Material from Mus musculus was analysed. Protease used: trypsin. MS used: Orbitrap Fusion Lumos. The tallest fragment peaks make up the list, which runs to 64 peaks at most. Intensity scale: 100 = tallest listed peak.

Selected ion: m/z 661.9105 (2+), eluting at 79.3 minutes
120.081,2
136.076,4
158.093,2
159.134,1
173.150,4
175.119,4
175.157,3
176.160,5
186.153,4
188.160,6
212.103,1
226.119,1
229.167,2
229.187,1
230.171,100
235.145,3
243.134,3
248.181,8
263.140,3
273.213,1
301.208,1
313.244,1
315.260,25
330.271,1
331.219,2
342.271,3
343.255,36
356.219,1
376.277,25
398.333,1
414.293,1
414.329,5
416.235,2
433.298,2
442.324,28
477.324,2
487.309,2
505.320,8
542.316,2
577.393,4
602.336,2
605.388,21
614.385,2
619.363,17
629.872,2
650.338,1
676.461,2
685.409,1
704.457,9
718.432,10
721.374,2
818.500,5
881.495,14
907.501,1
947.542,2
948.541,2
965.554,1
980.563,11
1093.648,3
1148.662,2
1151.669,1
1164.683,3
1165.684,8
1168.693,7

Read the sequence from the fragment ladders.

The 2+ precursor ion, m/z 661.9105, has neutral mass 1321.806 Da.

y series, reading in from the C-terminus, initial value water plus a proton (19.018):
y1 376.277: +357.259 = K(+229.16)
y2 505.320: +129.043 = E
y3 619.363: +114.043 = N
y4 718.432: +99.069 = V
y5 881.495: +163.063 = Y
y6 980.563: +99.068 = V
MH+ minus the last y ion: 342.25 = L/I with the terminal +229.16

b series (read from the N-terminus; start 1.007, a proton):
b1 343.255: +342.248 = L/I with the terminal +229.16
b2 442.324: +99.069 = V
b3 605.388: +163.064 = Y
b4 704.457: +99.069 = V
b5 818.500: +114.043 = N
b6 947.542: +129.042 = E
MH+ minus water minus the last b ion: 357.26 = K(+229.16)

The match is [TMT6plex]-IVYVNEK[TMT6plex] (calculated mass 1321.801 Da). Note that the steps do not separate L from I.

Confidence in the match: 99%
Ion assignments: 376.277: y1, 505.320: y2, 619.363: y3, 718.432: y4, 881.495: y5, 980.563: y6, 343.255: b1, 442.324: b2, 605.388: b3, 704.457: b4, 818.500: b5, 947.542: b6, 487.309: y2-H2O, 602.336: y3-NH3, 315.260: a1, 414.329: a2, 577.393: a3, 676.461: a4, 235.145: int(VY-CO), 263.140: int(VY), 136.076: immonium Y, 230.171: tag ion, 948.541: b6 iso1